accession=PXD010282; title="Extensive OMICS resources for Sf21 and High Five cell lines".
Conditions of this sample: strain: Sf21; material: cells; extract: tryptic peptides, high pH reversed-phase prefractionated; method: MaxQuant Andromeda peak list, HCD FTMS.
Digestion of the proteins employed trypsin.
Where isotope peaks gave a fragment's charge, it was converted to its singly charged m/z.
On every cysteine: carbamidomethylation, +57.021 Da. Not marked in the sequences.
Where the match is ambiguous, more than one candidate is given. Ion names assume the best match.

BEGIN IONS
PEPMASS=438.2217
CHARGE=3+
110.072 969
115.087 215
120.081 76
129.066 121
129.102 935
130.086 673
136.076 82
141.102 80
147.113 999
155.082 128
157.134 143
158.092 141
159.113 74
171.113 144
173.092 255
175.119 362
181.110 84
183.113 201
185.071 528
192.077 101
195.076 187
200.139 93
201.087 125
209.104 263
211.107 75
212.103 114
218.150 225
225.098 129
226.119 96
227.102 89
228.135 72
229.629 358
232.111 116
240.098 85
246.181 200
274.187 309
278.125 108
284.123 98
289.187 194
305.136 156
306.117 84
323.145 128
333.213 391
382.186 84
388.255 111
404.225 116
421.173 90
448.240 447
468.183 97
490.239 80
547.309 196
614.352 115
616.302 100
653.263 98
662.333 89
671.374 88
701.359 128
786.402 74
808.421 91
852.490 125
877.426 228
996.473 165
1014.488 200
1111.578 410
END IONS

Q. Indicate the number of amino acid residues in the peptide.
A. Residues: 12.

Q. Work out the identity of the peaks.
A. 147.11 -> y1 +K | 246.18 -> y2 +V | 333.21 -> y3 +S | 448.24 -> y4 +N[Deamidated] | 547.31 -> y5 +V | 662.33 -> y6 +D | 877.43 -> y8 +SQ | 1014.49 -> y9 +H | 228.14 -> b2 +LN | 129.10 -> y1-H2O | 130.09 -> y1-NH3 | 996.47 -> y9-H2O | 211.11 -> b2-NH3 | 200.14 -> a2 | 323.15 -> internal NAH | 468.18 -> internal HSQD | 110.07 -> immonium H

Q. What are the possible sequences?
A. LNAHSQDVN[Deamidated]SVK - 0.99

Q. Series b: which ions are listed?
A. b2.

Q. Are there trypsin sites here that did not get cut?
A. No.

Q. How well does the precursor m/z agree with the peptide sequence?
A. The theoretical value, m/z 438.2212, yields a relative error of +1.0 ppm.

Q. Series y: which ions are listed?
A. y1, y2, y3, y4, y5, y6, y8 and y9.